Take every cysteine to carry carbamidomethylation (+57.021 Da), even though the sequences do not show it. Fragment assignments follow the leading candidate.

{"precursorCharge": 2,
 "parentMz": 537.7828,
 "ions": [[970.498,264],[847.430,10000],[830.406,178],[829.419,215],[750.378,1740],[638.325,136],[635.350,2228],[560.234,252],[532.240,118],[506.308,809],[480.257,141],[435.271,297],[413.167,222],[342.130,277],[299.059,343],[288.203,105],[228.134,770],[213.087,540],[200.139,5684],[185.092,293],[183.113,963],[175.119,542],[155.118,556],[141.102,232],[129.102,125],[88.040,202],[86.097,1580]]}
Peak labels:
y1 175.119
y2 288.203
y3 435.271
y4 506.308
y5 635.350
y6 750.378
y7 847.430
b2 228.134
y7-H2O 829.419
y7-NH3 830.406
a2 200.139
int. PD-CO 185.092
int. PD 213.087
int. PDE 342.130
int. PDEA 413.167
int. PDEAF 560.234
imm(L/I) 86.097
imm(D) 88.040
Assignment: NLPDEAFIR
Confidence: near certain, 99%
Calculated monoisotopic mass: 1073.5506 Da; Precursor mass error: +0.5 ppm; Bond coverage: 7 of 8; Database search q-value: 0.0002; Source protein: Peptidase (NCAV_1581, A0A2K5ASW6); Location: 61-69

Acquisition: Origin (species): Candidatus Nitrosocaldus cavascurensis. Recorded for this sample: material: cell membrane fraction; medium: freshwater medium with 1 mM ammonium chloride and 1 mM pyruvate; setting: bioreactor batch culture at 68 °C, pH 7.0; extract: n-dodecyl-beta-D-maltoside solubilized membrane proteins, blue-native PAGE gel bands. Proteins were digested with trypsin. MS instrument: Q Exactive HF. Charge deconvolution was applied to those fragments whose charge was readable.